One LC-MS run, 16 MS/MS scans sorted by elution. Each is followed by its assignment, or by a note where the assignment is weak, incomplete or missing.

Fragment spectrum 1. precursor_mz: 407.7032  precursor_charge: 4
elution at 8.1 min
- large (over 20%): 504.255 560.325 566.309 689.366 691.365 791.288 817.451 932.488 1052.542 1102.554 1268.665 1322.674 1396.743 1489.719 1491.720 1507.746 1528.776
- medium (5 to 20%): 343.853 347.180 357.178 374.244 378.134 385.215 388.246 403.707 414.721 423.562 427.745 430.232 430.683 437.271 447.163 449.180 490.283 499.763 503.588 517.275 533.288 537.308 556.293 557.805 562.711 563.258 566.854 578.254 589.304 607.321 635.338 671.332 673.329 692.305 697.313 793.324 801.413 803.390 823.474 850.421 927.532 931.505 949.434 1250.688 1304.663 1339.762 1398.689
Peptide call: TEEHSLNKEARKW - 0.90
Marked peaks:
689.366	y5+
560.325	y4+
566.309	y9++
1268.665	y10+
817.451	y6+
423.562	y10+++
1250.688	y10-H2O+
357.178	int EAR
697.313	b6+
931.505	y7+
557.805	y9-NH3++
793.324	b7-H2O+

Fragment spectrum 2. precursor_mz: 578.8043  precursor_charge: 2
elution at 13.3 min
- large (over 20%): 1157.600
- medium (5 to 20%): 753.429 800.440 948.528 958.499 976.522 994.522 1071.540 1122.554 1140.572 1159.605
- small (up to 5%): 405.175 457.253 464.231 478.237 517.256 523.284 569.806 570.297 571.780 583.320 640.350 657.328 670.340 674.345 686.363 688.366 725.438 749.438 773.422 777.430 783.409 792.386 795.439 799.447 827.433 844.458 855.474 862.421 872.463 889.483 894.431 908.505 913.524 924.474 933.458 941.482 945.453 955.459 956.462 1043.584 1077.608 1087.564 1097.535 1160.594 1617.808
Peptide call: none found

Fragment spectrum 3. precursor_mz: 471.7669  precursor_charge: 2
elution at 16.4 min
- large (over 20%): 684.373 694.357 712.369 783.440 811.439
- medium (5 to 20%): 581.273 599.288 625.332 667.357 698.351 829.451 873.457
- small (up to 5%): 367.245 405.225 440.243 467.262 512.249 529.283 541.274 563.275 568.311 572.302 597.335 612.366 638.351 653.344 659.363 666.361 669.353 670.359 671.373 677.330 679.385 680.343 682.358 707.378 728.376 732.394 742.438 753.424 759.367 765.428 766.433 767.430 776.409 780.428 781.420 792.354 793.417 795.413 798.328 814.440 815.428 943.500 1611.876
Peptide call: LPRGGSGSVL - 0.98
Marked peaks:
712.369	b8+
811.439	b9+
694.357	b8-H2O+
783.440	a9+
684.373	a8+
625.332	b7+
829.451	y9+
512.249	int PRGGSG
793.417	b9-H2O+
597.335	a7+
732.394	y8+
568.311	b6+
367.245	b3+

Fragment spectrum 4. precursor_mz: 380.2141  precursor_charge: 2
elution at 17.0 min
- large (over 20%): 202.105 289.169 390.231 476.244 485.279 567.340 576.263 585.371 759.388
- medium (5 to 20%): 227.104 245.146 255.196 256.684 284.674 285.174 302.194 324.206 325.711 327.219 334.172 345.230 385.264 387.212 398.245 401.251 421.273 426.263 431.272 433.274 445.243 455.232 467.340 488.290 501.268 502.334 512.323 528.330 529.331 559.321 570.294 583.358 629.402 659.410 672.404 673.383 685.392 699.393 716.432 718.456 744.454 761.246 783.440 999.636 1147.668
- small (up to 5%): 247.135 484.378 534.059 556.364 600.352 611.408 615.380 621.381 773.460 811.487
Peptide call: unknown

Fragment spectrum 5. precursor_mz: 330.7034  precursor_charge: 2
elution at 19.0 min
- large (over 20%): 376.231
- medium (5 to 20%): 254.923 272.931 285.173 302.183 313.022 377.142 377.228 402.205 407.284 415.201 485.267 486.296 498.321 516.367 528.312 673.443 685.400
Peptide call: not identified

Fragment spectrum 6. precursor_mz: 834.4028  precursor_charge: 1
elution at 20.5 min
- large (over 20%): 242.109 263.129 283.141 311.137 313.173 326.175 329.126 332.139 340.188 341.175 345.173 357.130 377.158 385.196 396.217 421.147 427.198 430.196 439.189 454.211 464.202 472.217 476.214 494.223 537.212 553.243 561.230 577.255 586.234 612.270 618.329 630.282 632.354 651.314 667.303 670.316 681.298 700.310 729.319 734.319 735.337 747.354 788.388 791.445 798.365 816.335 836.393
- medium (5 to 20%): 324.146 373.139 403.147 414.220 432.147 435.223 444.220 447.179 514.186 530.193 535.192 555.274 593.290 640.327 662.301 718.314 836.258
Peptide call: SPGVMGTSV - 0.95
Marked peaks:
630.282	b7+
494.223	y5+
341.175	b4+
454.211	b5-H2O+
472.217	b5+
747.354	y8+
612.270	b7-H2O+
476.214	y5-H2O+
242.109	b3+
345.173	y4-H2O+
593.290	y6+
444.220	a5+

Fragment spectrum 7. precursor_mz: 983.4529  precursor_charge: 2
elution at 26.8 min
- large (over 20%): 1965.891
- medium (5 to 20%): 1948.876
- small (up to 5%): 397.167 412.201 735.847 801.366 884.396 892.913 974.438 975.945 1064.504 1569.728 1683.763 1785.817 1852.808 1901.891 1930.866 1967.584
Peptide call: LPNGDFRYTTTM[Oxidation]GVNTY - 0.90
Marked peaks:
1965.891	p+
1569.728	b14+
1683.763	b15+
801.366	y7+
892.913	b16++
1852.808	y16+
1064.504	b9+
735.847	b13++
974.438	p-H2O++
397.167	y3+
884.396	y8-H2O+

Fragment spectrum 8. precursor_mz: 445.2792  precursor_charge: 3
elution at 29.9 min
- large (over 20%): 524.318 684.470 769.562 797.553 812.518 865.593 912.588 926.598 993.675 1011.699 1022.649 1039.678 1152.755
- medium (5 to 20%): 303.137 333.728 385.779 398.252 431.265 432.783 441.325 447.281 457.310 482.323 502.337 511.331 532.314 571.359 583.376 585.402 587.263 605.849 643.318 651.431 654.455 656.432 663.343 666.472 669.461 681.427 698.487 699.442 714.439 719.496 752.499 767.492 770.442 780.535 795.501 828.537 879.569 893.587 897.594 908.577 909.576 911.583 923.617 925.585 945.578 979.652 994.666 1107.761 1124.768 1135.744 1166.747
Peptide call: KVKTKVIELLY - 0.80 / something unlisted - 0.20
Marked peaks:
1039.678	b9+
926.598	b8+
684.470	b6+
797.553	b7+
769.562	a7+
1022.649	b9-NH3+
1152.755	b10+
909.576	b8-NH3+
585.402	b5+
1135.744	b10-NH3+
908.577	b8-H2O+
1124.768	a10+
457.310	b4+

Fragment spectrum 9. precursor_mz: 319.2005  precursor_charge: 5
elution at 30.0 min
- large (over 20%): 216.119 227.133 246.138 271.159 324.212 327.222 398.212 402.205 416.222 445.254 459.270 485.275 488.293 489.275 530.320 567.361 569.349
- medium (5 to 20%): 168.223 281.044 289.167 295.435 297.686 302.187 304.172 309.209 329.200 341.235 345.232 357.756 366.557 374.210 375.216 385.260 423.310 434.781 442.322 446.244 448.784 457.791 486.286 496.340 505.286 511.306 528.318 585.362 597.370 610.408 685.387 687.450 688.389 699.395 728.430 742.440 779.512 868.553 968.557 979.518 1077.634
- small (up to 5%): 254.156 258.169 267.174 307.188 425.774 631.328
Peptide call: no reliable match

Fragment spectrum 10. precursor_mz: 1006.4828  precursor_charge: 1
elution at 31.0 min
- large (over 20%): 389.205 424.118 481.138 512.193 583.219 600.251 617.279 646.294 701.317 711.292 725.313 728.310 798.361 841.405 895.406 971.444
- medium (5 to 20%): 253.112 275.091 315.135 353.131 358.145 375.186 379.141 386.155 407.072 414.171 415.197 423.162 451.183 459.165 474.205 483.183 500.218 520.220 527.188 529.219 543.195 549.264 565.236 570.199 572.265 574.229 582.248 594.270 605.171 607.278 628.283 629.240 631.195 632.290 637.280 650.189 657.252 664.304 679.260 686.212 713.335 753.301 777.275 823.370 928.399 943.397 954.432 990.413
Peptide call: GEVENAQLF - 0.95
Marked peaks:
600.251	b6+
841.405	b8+
512.193	b5-NH3+
583.219	b6-NH3+
711.292	b7-NH3+
728.310	b7+
823.370	b8-H2O+
582.248	b6-H2O+
529.219	b5+
572.265	a6+

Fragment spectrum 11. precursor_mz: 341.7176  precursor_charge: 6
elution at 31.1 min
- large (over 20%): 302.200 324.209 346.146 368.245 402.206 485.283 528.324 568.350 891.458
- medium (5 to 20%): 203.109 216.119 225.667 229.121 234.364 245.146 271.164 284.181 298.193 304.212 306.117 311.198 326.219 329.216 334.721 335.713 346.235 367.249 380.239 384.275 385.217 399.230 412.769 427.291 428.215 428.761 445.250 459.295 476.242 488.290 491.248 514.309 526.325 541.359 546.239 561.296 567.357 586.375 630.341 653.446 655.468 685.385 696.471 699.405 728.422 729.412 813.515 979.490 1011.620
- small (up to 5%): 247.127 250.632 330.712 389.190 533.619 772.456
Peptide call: no reliable match

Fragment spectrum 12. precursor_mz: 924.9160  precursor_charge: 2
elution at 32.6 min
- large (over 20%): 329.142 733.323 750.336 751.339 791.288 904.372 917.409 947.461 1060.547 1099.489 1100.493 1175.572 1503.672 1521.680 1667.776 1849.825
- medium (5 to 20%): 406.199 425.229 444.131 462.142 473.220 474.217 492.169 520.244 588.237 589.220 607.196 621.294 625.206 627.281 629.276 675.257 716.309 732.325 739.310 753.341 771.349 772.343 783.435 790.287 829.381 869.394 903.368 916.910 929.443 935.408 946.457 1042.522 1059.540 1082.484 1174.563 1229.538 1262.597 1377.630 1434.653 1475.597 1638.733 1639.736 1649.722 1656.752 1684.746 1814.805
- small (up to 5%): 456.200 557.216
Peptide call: unknown

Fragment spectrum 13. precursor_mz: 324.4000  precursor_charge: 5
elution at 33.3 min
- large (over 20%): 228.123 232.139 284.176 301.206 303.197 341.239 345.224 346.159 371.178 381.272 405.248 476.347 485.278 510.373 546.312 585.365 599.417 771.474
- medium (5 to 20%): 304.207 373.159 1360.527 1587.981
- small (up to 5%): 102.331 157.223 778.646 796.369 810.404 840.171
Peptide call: not identified

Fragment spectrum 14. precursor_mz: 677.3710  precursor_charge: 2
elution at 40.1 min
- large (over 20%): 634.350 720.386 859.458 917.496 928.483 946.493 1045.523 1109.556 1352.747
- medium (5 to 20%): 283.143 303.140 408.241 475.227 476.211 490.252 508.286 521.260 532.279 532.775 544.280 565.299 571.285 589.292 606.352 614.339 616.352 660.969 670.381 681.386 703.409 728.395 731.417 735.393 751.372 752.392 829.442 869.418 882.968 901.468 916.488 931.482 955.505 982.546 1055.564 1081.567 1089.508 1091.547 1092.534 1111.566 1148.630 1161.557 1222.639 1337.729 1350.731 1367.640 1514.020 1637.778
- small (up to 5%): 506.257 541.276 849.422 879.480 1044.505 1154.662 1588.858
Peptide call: KAGTYLPQSYLI - 0.98
Marked peaks:
1109.556	b10+
634.350	b6+
928.483	b9-H2O+
946.493	b9+
720.386	y6+
859.458	b8+
1222.639	b11+
1092.534	b10-NH3+
1091.547	b10-H2O+
589.292	int PQSYL
1081.567	a10+
476.211	int PQSY
616.352	b6-H2O+
606.352	a6+
521.260	b5+
408.241	y3+
Probably mixed in: FYESTALIQHF/2 at m/z 678.33, with y2+ 303.140, y4+ 544.280, y6+ 728.395, y7+ 829.442, y8+ 916.488, y9+ 1045.523

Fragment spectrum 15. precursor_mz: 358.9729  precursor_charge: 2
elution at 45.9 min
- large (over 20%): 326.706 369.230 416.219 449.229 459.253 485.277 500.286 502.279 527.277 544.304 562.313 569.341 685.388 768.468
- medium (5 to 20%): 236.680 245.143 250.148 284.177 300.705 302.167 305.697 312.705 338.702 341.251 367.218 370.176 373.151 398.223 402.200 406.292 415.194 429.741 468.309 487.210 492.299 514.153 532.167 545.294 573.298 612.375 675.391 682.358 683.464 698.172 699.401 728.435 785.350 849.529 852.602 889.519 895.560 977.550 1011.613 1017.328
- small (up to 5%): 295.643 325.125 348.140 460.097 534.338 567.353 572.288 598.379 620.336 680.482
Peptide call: unidentified

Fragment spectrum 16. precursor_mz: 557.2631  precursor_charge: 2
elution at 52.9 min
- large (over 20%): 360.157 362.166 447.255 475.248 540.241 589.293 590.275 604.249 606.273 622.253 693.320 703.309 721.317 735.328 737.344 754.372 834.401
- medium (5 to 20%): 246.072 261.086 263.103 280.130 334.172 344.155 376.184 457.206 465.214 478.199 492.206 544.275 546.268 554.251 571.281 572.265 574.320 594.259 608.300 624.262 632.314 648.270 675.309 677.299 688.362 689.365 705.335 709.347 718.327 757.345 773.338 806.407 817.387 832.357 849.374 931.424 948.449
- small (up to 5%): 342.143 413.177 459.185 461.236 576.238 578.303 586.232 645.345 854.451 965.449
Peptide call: MEVPTYLNF - 0.99
Marked peaks:
721.317	b6+
703.309	b6-H2O+
754.372	y6+
475.248	int PTYL
834.401	b7+
362.166	int PTY
360.157	b3+
693.320	a6+
737.344	y6-NH3+
589.293	int PTYLN
540.241	b5-H2O+
344.155	int PTY-H2O
261.086	b2+
806.407	a7+
948.449	b8+
280.130	y2+
376.184	y3-NH3+
931.424	b8-NH3+
457.206	b4+
263.103	y2-NH3+
461.236	int VPTY
342.143	b3-H2O+
965.449	y8-NH3+

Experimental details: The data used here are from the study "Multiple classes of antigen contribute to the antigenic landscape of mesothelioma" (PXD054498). Source organism: Homo sapiens. Recorded for this sample: material: pleural effusion cells; clinical group: epithelioid malignant pleural mesothelioma; extract: HLA class I peptides (W6/32 immunoprecipitation). Protease digestion: not performed. Acquired on Bruker Daltonics timsTOF series.